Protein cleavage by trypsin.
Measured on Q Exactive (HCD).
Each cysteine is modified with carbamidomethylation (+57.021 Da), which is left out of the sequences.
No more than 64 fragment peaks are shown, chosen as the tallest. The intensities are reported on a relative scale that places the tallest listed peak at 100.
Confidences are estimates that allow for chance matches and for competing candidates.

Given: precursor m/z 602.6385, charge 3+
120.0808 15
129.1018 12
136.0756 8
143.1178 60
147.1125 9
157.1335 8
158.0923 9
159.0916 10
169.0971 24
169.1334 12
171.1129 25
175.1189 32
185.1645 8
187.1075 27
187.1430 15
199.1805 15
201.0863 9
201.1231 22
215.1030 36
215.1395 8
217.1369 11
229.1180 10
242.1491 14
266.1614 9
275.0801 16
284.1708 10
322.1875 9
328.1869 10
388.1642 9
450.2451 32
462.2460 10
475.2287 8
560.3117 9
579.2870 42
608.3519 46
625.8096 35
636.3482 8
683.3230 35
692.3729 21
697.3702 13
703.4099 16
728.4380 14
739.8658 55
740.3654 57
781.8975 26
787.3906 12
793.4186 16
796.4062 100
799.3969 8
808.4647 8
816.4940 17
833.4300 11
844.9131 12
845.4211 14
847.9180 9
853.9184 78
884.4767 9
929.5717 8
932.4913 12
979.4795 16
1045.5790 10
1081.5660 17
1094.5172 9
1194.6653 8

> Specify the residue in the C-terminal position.
The residue is arginine (R).

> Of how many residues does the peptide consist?
It contains 15 residues.

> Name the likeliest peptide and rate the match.
VDLLDRDGETLEQFR
Confidence: secure, 99%

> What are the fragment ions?
ion	m/z
imm. F	120.0808
y1-NH3	158.0923
y1	175.1189
a2	187.1075
internal TL-CO	187.1430
internal DL-CO	201.1231
b2	215.1030
internal TL	215.1395
internal DL	229.1180
y2	322.1875
b3	328.1869
y3	450.2451
y4	579.2870
y10^2	625.8096
y11^2	683.3230
y5	692.3729
y12^2	739.8658
y12^2+i	740.3654
y6	793.4186
y13^2	796.4062
y14-H2O^2	844.9131
y14-H2O^2+i	845.4211
y14^2	853.9184
y8	979.4795
y9	1094.5172
Probable co-eluting peptide: GLAIQHPGTQVLIGTDSIPNLHK [z=4] - y1 147.1125, b2 171.1129, b3 242.1491, y2 284.1708, y5 608.3519, y7 808.4647, y10 1081.5660